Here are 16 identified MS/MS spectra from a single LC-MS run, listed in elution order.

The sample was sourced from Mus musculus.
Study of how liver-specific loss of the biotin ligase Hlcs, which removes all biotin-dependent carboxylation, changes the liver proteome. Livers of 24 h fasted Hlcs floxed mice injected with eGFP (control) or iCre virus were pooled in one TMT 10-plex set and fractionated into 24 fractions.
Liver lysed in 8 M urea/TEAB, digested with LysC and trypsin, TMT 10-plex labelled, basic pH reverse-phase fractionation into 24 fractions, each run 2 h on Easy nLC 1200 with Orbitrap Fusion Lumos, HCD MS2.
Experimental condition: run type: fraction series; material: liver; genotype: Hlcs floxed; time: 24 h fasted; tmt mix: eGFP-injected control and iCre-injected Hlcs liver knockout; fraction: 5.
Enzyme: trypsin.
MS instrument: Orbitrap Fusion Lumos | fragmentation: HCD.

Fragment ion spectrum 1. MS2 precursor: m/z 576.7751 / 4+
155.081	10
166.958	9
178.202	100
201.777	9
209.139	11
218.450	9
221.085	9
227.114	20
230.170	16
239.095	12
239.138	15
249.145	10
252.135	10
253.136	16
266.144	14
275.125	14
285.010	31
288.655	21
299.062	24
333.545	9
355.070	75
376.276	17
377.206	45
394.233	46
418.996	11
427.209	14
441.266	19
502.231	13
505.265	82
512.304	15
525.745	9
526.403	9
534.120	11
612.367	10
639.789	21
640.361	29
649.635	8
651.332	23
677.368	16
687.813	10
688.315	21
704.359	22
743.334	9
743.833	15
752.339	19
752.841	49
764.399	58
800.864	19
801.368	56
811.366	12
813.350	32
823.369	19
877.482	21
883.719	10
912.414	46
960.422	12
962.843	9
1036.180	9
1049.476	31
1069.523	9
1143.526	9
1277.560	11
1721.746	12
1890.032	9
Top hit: [TMT6plex]-M[Oxidation]QAQPPGYHHVADREDHA - fairly confident
Mods: a TMT 6/10/11-plex tag on the N-terminus and oxidation on M1
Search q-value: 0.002
Protein's organism: Mus musculus
Measured neutral mass: 2303.071 Da
Annotation:
- 227.114: y(2)
- 230.170: tag ion
- 252.135: int. PPG
- 377.206: b(1)
- 441.266: b(2)-CH4SO
- 505.265: b(2)
- 512.304: b(3)-CH4SO
- 640.361: b(4)-CH4SO
- 704.359: b(4)
- 743.334: y(13)-H2O++
- 743.833: y(13)-NH3++
- 752.339: y(13)++
- 800.864: y(14)++
- 813.350: y(7)
- 912.414: y(8)
- 1049.476: y(9)

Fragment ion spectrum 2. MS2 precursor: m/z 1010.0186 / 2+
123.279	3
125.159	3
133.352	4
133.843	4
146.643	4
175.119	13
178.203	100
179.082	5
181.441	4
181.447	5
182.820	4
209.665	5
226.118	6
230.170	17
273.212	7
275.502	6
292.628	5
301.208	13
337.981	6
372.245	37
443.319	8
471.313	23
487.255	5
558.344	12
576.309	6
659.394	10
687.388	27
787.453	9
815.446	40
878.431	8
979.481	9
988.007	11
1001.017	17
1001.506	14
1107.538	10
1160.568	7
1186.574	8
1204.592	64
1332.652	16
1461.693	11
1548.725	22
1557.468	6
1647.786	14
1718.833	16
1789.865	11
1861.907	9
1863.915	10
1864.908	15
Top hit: [TMT6plex]-AAVSEQPQTTGGSQATTR - confident
Mods: a TMT 6/10/11-plex tag on the N-terminus
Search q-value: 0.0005
Protein's organism: Mus musculus
Measured neutral mass: 2018.023 Da
Annotation:
- 175.119: y(1)
- 226.118: int. QP
- 230.170: tag ion
- 273.212: a(1)
- 301.208: b(1)
- 372.245: b(2)
- 443.319: a(3)
- 471.313: b(3)
- 558.344: b(4)
- 576.309: y(5)
- 659.394: a(5)
- 687.388: b(5)
- 787.453: a(6)
- 815.446: b(6)
- 878.431: y(9)
- 979.481: y(10)
- 1001.017: precursor-H2O++
- 1001.506: precursor-NH3++
- 1107.538: y(11)
- 1186.574: y(12)-H2O
- 1204.592: y(12)
- 1332.652: y(13)
- 1461.693: y(14)
- 1548.725: y(15)
- 1647.786: y(16)
- 1718.833: y(17)

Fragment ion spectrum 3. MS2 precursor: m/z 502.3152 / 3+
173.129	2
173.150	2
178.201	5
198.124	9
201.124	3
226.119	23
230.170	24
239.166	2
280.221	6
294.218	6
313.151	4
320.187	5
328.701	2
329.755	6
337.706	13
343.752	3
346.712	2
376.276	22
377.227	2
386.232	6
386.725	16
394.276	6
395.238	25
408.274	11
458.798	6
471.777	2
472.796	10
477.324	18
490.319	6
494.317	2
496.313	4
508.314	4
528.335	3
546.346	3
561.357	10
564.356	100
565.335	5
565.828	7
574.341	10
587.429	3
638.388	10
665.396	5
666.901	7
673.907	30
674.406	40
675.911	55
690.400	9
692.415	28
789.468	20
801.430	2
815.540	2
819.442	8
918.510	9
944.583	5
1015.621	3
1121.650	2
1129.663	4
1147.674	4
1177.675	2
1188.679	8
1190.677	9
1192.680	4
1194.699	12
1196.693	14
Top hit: [TMT6plex]-K[TMT6plex]VEEANK[TMT6plex] - confident
Mods: a TMT 6/10/11-plex tag on the N-terminus, a TMT 6/10/11-plex tag on K1 and a TMT 6/10/11-plex tag on K7
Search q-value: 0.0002
Protein's organism: Mus musculus
Measured neutral mass: 1503.924 Da
Annotation:
- 230.170: tag ion
- 294.218: b(1)++
- 343.752: b(2)++
- 376.276: y(1)
- 408.274: b(3)++
- 472.796: b(4)++
- 490.319: y(2)
- 496.313: precursor-H2O+++
- 508.314: b(5)++
- 561.357: y(3)
- 565.335: b(6)++
- 587.429: b(1)
- 690.400: y(4)
- 801.430: y(5)-H2O
- 815.540: b(3)
- 819.442: y(5)
- 918.510: y(6)
- 944.583: b(4)
- 1015.621: b(5)
- 1129.663: b(6)

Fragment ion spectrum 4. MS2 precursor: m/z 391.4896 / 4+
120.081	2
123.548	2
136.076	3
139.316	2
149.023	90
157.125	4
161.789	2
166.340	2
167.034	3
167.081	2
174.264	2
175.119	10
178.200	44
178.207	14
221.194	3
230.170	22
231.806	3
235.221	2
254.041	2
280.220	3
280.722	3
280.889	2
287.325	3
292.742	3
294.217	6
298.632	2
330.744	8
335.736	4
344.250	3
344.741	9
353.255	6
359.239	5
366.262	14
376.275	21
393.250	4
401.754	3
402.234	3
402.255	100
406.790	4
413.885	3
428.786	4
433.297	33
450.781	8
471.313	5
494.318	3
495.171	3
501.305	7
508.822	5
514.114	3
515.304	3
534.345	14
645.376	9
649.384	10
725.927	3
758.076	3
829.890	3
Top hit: [TMT6plex]-K[TMT6plex]TDPETGK[TMT6plex] - confident
Mods: a TMT 6/10/11-plex tag on the N-terminus, a TMT 6/10/11-plex tag on K1 and a TMT 6/10/11-plex tag on K8
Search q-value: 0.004
Protein's organism: Mus musculus
Measured neutral mass: 1561.929 Da
Annotation:
- 230.170: tag ion
- 294.217: b(1)++
- 335.736: b(2)-H2O++
- 344.741: b(2)++
- 376.275: y(1)
- 393.250: b(3)-H2O++
- 402.255: b(3)++
- 433.297: y(2)
- 450.781: b(4)++
- 515.304: b(5)++
- 534.345: y(3)
- 645.376: y(4)-H2O

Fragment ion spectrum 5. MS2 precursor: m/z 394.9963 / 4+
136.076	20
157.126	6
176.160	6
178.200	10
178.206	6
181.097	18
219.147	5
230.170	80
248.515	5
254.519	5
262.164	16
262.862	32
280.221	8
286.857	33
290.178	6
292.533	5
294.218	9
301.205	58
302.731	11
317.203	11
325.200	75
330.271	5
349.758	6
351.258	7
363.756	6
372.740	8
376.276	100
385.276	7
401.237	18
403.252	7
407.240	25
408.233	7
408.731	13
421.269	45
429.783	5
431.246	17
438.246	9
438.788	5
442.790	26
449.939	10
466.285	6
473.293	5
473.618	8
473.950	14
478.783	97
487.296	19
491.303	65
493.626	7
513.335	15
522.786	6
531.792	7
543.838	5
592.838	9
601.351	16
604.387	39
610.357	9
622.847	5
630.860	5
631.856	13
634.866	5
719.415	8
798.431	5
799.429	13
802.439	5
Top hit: [TMT6plex]-K[TMT6plex]RDDLDK[TMT6plex] - confident
Mods: a TMT 6/10/11-plex tag on the N-terminus, a TMT 6/10/11-plex tag on K1 and a TMT 6/10/11-plex tag on K7
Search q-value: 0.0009
Protein's organism: Mus musculus
Measured neutral mass: 1575.956 Da
Annotation:
- 230.170: tag ion
- 248.515: b(2)+++
- 286.857: b(3)+++
- 294.218: b(1)++
- 325.200: b(4)+++
- 363.756: b(2)-NH3++
- 376.276: y(1)
- 401.237: b(6)+++
- 421.269: b(3)-NH3++
- 429.783: b(3)++
- 473.293: y(2)-H2O
- 478.783: b(4)-NH3++
- 487.296: b(4)++
- 491.303: y(2)
- 543.838: b(5)++
- 592.838: b(6)-NH3++
- 601.351: b(6)++
- 604.387: y(3)
- 719.415: y(4)

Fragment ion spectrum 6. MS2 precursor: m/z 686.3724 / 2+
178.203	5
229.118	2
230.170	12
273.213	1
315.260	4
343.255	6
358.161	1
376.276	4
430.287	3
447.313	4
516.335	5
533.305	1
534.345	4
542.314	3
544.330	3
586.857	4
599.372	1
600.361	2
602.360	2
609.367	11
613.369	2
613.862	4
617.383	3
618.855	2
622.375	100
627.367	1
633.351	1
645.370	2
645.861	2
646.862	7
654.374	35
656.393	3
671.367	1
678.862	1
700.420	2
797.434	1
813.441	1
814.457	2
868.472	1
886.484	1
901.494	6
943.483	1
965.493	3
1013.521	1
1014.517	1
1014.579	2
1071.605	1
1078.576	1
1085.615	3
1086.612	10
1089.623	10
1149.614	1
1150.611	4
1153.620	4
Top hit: [TMT6plex]-LSNM[Oxidation]M[Oxidation]SAK[TMT6plex] - fairly confident
Mods: a TMT 6/10/11-plex tag on the N-terminus, oxidation on M4, oxidation on M5 and a TMT 6/10/11-plex tag on K8
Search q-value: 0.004
Protein's organism: Mus musculus
Measured neutral mass: 1370.730 Da
Annotation:
- 230.170: tag ion
- 315.260: a(1)
- 343.255: b(1)
- 376.276: y(1)
- 430.287: b(2)
- 447.313: y(2)
- 516.335: a(3)
- 534.345: y(3)
- 544.330: b(3)
- 617.383: y(4)-CH4SO
- 627.367: b(4)-CH4SO
- 654.374: precursor-CH4SO++
- 965.493: y(7)-CH4SO

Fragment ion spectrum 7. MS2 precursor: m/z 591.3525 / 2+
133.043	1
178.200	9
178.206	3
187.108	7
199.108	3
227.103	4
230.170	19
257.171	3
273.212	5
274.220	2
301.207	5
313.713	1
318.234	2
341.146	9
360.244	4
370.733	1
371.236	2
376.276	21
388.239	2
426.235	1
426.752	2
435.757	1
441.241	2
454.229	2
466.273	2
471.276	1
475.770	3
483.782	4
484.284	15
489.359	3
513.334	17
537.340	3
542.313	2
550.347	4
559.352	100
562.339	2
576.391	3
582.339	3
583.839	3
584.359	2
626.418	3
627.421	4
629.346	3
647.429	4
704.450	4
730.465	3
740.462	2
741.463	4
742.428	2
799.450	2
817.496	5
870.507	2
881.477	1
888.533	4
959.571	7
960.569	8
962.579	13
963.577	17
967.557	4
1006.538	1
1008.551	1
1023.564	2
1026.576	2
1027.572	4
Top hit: [TMT6plex]-ASM[Oxidation]ASLK[TMT6plex] - fairly confident
Mods: a TMT 6/10/11-plex tag on the N-terminus, oxidation on M3 and a TMT 6/10/11-plex tag on K7
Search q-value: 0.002
Protein's organism: Mus musculus
Measured neutral mass: 1180.690 Da
Annotation:
- 230.170: tag ion
- 273.212: a(1)
- 301.207: b(1)
- 360.244: a(2)
- 376.276: y(1)
- 388.239: b(2)
- 471.276: b(3)-CH4SO
- 489.359: y(2)
- 542.313: b(4)-CH4SO
- 559.352: precursor-CH4SO++
- 576.391: y(3)
- 629.346: b(5)-CH4SO
- 647.429: y(4)
- 730.465: y(5)-CH4SO
- 742.428: b(6)-CH4SO
- 817.496: y(6)-CH4SO

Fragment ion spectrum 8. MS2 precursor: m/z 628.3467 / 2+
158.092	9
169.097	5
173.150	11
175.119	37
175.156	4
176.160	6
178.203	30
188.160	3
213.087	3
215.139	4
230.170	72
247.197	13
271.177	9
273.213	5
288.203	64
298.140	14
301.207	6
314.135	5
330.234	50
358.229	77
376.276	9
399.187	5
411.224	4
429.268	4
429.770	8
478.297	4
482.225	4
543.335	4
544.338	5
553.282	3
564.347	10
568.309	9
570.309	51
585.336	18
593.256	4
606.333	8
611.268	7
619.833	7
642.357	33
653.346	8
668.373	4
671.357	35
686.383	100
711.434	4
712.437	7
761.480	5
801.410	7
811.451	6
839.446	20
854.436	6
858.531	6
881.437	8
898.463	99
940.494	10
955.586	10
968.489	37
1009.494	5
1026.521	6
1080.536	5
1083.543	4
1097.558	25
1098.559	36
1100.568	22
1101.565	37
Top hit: [TMT6plex]-QPDTPAELR - confident
Mods: a TMT 6/10/11-plex tag on the N-terminus
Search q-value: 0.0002
Protein's organism: Mus musculus
Measured neutral mass: 1254.679 Da
Annotation:
- 158.092: y(1)-NH3
- 169.097: int. PA
- 175.119: y(1)
- 213.087: int. PD
- 230.170: tag ion
- 271.177: y(2)-NH3
- 288.203: y(2)
- 298.140: int. PAE
- 314.135: int. PDT
- 330.234: a(1)
- 358.229: b(1)
- 399.187: int. TPAE
- 411.224: int. PAEL
- 482.225: int. PDTPA
- 553.282: b(3)-NH3
- 568.309: y(5)-NH3
- 570.309: b(3)
- 585.336: y(5)
- 611.268: int. PDTPAE
- 619.833: precursor-NH3++
- 653.346: b(4)-H2O
- 668.373: y(6)-H2O
- 671.357: b(4)
- 686.383: y(6)
- 801.410: y(7)
- 811.451: a(6)
- 839.446: b(6)
- 881.437: y(8)-NH3
- 898.463: y(8)
- 940.494: a(7)
- 968.489: b(7)

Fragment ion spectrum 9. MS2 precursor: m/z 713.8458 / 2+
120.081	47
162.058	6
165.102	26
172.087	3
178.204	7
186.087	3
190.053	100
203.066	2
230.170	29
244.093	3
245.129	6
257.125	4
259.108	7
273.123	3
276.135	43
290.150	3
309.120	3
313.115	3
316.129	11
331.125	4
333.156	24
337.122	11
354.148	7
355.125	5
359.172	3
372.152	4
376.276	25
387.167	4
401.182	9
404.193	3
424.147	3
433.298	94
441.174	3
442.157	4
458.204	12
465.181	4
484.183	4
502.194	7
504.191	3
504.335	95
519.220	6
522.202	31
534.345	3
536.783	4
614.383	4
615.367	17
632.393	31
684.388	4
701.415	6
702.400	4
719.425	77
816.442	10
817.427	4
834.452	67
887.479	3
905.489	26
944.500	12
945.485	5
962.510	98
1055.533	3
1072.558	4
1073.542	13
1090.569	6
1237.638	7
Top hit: [Acetyl]-M[Oxidation]FQGADSQAGK[TMT6plex] - confident
Mods: acetylation on the N-terminus, oxidation on M1 and a TMT 6/10/11-plex tag on K11
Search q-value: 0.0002
Protein's organism: Mus musculus
Measured neutral mass: 1425.677 Da
Annotation:
- 120.081: imm F
- 162.058: a(1)
- 186.087: int. QG
- 190.053: b(1)
- 203.066: int. DS
- 230.170: tag ion
- 244.093: int. GAD
- 257.125: int. QGA
- 273.123: b(2)-CH4SO
- 276.135: int. FQ
- 313.115: int. DSQ-H2O
- 331.125: int. DSQ
- 333.156: int. FQG
- 337.122: b(2)
- 372.152: int. QGAD
- 376.276: y(1)
- 401.182: b(3)-CH4SO
- 404.193: int. FQGA
- 433.298: y(2)
- 458.204: b(4)-CH4SO
- 465.181: b(3)
- 504.191: b(4)-H2O
- 504.335: y(3)
- 522.202: b(4)
- 536.783: y(9)-H2O++
- 614.383: y(4)-H2O
- 615.367: y(4)-NH3
- 632.393: y(4)
- 701.415: y(5)-H2O
- 702.400: y(5)-NH3
- 719.425: y(5)
- 816.442: y(6)-H2O
- 817.427: y(6)-NH3
- 834.452: y(6)
- 887.479: y(7)-H2O
- 905.489: y(7)
- 944.500: y(8)-H2O
- 945.485: y(8)-NH3
- 962.510: y(8)
- 1072.558: y(9)-H2O
- 1073.542: y(9)-NH3
- 1090.569: y(9)
- 1237.638: y(10)

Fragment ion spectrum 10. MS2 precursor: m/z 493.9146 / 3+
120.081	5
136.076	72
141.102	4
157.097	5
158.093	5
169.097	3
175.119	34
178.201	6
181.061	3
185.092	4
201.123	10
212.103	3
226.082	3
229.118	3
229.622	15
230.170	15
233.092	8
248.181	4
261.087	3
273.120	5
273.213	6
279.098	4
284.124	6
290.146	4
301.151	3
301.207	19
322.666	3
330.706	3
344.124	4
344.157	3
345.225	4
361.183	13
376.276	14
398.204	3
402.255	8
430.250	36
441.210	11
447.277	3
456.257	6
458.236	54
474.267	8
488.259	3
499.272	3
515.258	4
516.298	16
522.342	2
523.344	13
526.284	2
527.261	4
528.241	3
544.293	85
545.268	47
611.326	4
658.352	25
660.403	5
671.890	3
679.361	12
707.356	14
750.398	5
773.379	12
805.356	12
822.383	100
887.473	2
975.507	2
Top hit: [TMT6plex]-AENYDISPADR - confident
Mods: a TMT 6/10/11-plex tag on the N-terminus
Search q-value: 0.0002
Protein's organism: Mus musculus
Measured neutral mass: 1478.722 Da
Annotation:
- 136.076: imm Y
- 141.102: int. PA-CO
- 157.097: int. SP-CO
- 158.093: y(1)-NH3
- 169.097: int. PA
- 175.119: y(1)
- 185.092: int. SP
- 201.123: int. IS
- 229.118: int. DI
- 229.622: y(4)++
- 230.170: tag ion
- 273.120: y(2)-NH3
- 273.213: a(1)
- 279.098: int. YD
- 284.124: int. PAD
- 290.146: y(2)
- 301.207: b(1)
- 344.157: y(3)-NH3
- 361.183: y(3)
- 402.255: a(2)
- 430.250: b(2)
- 441.210: y(4)-NH3
- 458.236: y(4)
- 516.298: a(3)
- 526.284: b(3)-H2O
- 527.261: b(3)-NH3
- 528.241: y(5)-NH3
- 544.293: b(3)
- 545.268: y(5)
- 658.352: y(6)
- 679.361: a(4)
- 707.356: b(4)
- 773.379: y(7)
- 805.356: b(5)-NH3
- 822.383: b(5)

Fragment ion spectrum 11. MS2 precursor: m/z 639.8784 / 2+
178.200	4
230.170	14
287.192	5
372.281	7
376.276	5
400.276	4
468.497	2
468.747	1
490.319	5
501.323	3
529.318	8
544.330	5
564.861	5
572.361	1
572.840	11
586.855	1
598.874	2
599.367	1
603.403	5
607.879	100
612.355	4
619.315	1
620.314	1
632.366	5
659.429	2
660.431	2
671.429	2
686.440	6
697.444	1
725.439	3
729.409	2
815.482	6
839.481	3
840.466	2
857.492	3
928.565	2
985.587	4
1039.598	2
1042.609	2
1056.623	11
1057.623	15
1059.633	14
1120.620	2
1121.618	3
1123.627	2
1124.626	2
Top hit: [TMT6plex]-GIEM[Oxidation]LNK[TMT6plex] - fairly confident
Mods: a TMT 6/10/11-plex tag on the N-terminus, oxidation on M4 and a TMT 6/10/11-plex tag on K7
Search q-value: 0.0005
Protein's organism: Mus musculus
Measured neutral mass: 1277.742 Da
Annotation:
- 230.170: tag ion
- 287.192: b(1)
- 372.281: a(2)
- 376.276: y(1)
- 400.276: b(2)
- 490.319: y(2)
- 501.323: a(3)
- 529.318: b(3)
- 603.403: y(3)
- 607.879: precursor-CH4SO++
- 612.355: b(4)-CH4SO
- 686.440: y(4)-CH4SO
- 725.439: b(5)-CH4SO
- 815.482: y(5)-CH4SO
- 839.481: b(6)-CH4SO
- 928.565: y(6)-CH4SO

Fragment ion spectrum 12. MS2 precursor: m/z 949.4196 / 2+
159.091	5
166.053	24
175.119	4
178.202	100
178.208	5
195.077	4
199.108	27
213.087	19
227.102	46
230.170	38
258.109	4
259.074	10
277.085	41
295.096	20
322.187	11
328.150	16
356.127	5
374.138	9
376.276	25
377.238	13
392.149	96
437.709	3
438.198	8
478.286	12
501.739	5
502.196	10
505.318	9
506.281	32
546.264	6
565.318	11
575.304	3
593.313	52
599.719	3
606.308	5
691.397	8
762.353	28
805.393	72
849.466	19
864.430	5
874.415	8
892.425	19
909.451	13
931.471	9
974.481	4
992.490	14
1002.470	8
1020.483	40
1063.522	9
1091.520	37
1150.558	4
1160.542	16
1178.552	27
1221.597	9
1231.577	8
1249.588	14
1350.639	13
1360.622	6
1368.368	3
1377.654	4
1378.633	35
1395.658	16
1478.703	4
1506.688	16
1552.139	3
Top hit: [TMT6plex]-FESPDSQASAEQPEM[Oxidation] - confident
Mods: a TMT 6/10/11-plex tag on the N-terminus and oxidation on M15
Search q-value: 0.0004
Protein's organism: Mus musculus
Measured neutral mass: 1896.825 Da
Annotation:
- 166.053: y(1)
- 199.108: int. PE-CO
- 213.087: int. PD
- 227.102: int. PE
- 230.170: tag ion
- 258.109: int. EQ
- 277.085: y(2)-H2O
- 295.096: y(2)
- 328.150: y(3)-CH4SO
- 374.138: y(3)-H2O
- 377.238: b(1)
- 392.149: y(3)
- 478.286: a(2)
- 502.196: y(4)-H2O
- 506.281: b(2)
- 565.318: a(3)
- 575.304: b(3)-H2O
- 593.313: b(3)
- 805.393: b(5)
- 864.430: a(6)
- 874.415: b(6)-H2O
- 892.425: b(6)
- 992.490: a(7)
- 1002.470: b(7)-H2O
- 1020.483: b(7)
- 1063.522: a(8)
- 1091.520: b(8)
- 1150.558: a(9)
- 1160.542: b(9)-H2O
- 1178.552: b(9)
- 1221.597: a(10)
- 1231.577: b(10)-H2O
- 1249.588: b(10)
- 1350.639: a(11)
- 1360.622: b(11)-H2O
- 1378.633: b(11)
- 1478.703: a(12)
- 1506.688: b(12)

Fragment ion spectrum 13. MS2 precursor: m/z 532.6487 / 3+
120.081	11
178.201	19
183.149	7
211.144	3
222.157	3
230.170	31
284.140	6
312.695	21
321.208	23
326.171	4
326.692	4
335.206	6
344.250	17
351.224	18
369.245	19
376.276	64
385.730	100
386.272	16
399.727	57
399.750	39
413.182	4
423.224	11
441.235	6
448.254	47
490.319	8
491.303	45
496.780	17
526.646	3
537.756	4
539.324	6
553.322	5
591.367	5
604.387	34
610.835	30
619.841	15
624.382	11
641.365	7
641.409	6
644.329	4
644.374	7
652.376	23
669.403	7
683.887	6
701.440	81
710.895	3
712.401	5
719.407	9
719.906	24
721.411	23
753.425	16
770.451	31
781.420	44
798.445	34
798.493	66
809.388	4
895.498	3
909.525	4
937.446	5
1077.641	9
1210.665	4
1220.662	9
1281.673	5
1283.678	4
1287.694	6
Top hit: [TMT6plex]-RPWEPPLDK[TMT6plex] - confident
Mods: a TMT 6/10/11-plex tag on the N-terminus and a TMT 6/10/11-plex tag on K9
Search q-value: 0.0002
Protein's organism: Mus musculus
Measured neutral mass: 1594.924 Da
Annotation:
- 183.149: int. PL-CO
- 211.144: int. PL
- 230.170: tag ion
- 284.140: int. PW
- 326.171: int. PLD
- 326.692: b(3)-NH3++
- 335.206: b(3)++
- 351.224: y(4)++
- 376.276: y(1)
- 386.272: b(1)
- 399.727: b(4)++
- 399.750: y(5)++
- 413.182: int. PWE
- 423.224: int. PPLD
- 448.254: b(5)++
- 491.303: y(2)
- 496.780: b(6)++
- 526.646: precursor-H2O+++
- 553.322: b(7)++
- 604.387: y(3)
- 610.835: b(8)++
- 641.409: a(3)
- 652.376: b(3)-NH3
- 669.403: b(3)
- 701.440: y(4)
- 770.451: a(4)
- 781.420: b(4)-NH3
- 798.445: b(4)
- 798.493: y(5)
- 895.498: b(5)
- 909.525: y(6)-H2O
- 1210.665: y(8)
- 1220.662: b(8)

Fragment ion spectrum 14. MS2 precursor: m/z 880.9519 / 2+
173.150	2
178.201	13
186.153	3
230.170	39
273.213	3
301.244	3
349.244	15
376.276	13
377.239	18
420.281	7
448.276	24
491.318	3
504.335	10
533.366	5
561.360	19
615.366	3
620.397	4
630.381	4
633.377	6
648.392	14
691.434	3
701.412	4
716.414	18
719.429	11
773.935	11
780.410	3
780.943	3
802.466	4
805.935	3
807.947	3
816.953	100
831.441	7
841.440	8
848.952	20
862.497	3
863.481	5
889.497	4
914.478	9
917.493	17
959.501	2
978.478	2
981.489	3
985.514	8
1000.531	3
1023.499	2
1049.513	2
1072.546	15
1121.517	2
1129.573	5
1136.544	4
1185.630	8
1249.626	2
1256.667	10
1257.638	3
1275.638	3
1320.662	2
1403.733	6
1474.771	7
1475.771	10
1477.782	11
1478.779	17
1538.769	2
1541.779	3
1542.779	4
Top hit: [TMT6plex]-FALSAM[Oxidation]DM[Oxidation]EQK[TMT6plex] - confident
Mods: a TMT 6/10/11-plex tag on the N-terminus, oxidation on M6, oxidation on M8 and a TMT 6/10/11-plex tag on K11
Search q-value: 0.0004
Protein's organism: Mus musculus
Measured neutral mass: 1759.889 Da
Annotation:
- 230.170: tag ion
- 349.244: a(1)
- 376.276: y(1)
- 377.239: b(1)
- 420.281: a(2)
- 448.276: b(2)
- 504.335: y(2)
- 533.366: a(3)
- 561.360: b(3)
- 615.366: y(3)-H2O
- 620.397: a(4)
- 630.381: b(4)-H2O
- 633.377: y(3)
- 648.392: b(4)
- 691.434: a(5)
- 701.412: b(5)-H2O
- 716.414: y(4)-CH4SO
- 719.429: b(5)
- 780.410: y(4)
- 802.466: b(6)-CH4SO
- 831.441: y(5)-CH4SO
- 848.952: precursor-CH4SO++
- 917.493: b(7)-CH4SO
- 978.478: y(6)-CH4SO
- 981.489: b(7)
- 1049.513: y(7)-CH4SO
- 1136.544: y(8)-CH4SO
- 1249.626: y(9)-CH4SO
- 1320.662: y(10)-CH4SO

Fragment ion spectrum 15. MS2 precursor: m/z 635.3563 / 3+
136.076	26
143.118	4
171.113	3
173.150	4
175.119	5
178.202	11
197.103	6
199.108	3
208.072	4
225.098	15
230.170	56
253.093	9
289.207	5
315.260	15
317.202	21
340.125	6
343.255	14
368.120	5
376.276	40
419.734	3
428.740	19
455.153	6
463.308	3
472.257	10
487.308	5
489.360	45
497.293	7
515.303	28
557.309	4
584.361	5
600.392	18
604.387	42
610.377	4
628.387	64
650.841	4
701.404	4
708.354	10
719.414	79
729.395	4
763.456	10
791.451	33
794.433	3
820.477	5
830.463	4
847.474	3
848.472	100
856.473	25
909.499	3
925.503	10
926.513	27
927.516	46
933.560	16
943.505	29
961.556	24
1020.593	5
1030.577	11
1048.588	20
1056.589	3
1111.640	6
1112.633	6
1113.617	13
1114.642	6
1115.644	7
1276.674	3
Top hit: [TMT6plex]-SPTLYGISHDDLK[TMT6plex] - confident
Mods: a TMT 6/10/11-plex tag on the N-terminus and a TMT 6/10/11-plex tag on K13
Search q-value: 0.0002
Protein's organism: Mus musculus
Measured neutral mass: 1903.047 Da
Annotation:
- 136.076: imm Y
- 143.118: int. GI-CO
- 171.113: int. GI
- 197.103: int. SH-CO
- 199.108: int. PT
- 225.098: int. SH
- 230.170: tag ion
- 253.093: int. HD
- 289.207: a(1)
- 317.202: b(1)
- 340.125: int. SHD
- 368.120: int. HDD
- 376.276: y(1)
- 419.734: y(5)-H2O++
- 428.740: y(5)++
- 455.153: int. SHDD
- 472.257: y(6)++
- 487.308: a(3)
- 489.360: y(2)
- 497.293: b(3)-H2O
- 515.303: b(3)
- 557.309: y(8)++
- 600.392: a(4)
- 604.387: y(3)
- 610.377: b(4)-H2O
- 628.387: b(4)
- 650.841: b(10)++
- 701.404: y(4)-H2O
- 708.354: b(11)++
- 719.414: y(4)
- 763.456: a(5)
- 791.451: b(5)
- 794.433: y(12)++
- 820.477: a(6)
- 830.463: b(6)-H2O
- 848.472: b(6)
- 856.473: y(5)
- 925.503: y(6)-H2O
- 933.560: a(7)
- 943.505: y(6)
- 961.556: b(7)
- 1020.593: a(8)
- 1030.577: b(8)-H2O
- 1048.588: b(8)
- 1056.589: y(7)
- 1113.617: y(8)
- 1276.674: y(9)

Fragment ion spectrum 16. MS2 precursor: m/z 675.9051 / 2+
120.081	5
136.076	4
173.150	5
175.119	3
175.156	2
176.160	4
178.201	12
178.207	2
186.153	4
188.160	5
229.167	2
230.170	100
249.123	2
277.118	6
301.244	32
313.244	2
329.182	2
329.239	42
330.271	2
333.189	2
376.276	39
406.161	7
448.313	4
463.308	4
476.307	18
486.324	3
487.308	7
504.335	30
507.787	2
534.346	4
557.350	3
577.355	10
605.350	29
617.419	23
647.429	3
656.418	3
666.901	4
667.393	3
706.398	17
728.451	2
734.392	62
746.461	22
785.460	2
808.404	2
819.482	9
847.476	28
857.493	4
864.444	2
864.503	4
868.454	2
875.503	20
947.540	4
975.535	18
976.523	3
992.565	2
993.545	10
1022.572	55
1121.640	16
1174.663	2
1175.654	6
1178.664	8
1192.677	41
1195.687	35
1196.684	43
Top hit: [TMT6plex]-VFEEIQK[TMT6plex] - confident
Mods: a TMT 6/10/11-plex tag on the N-terminus and a TMT 6/10/11-plex tag on K7
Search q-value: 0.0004
Protein's organism: Mus musculus
Measured neutral mass: 1349.796 Da
Annotation:
- 120.081: imm F
- 230.170: tag ion
- 249.123: int. FE-CO
- 277.118: int. FE
- 301.244: a(1)
- 329.239: b(1)
- 376.276: y(1)
- 406.161: int. FEE
- 448.313: a(2)
- 476.307: b(2)
- 486.324: y(2)-H2O
- 487.308: y(2)-NH3
- 504.335: y(2)
- 577.355: a(3)
- 605.350: b(3)
- 617.419: y(3)
- 666.901: precursor-H2O++
- 667.393: precursor-NH3++
- 706.398: a(4)
- 728.451: y(4)-H2O
- 734.392: b(4)
- 746.461: y(4)
- 819.482: a(5)
- 847.476: b(5)
- 857.493: y(5)-H2O
- 875.503: y(5)
- 947.540: a(6)
- 975.535: b(6)
- 1022.572: y(6)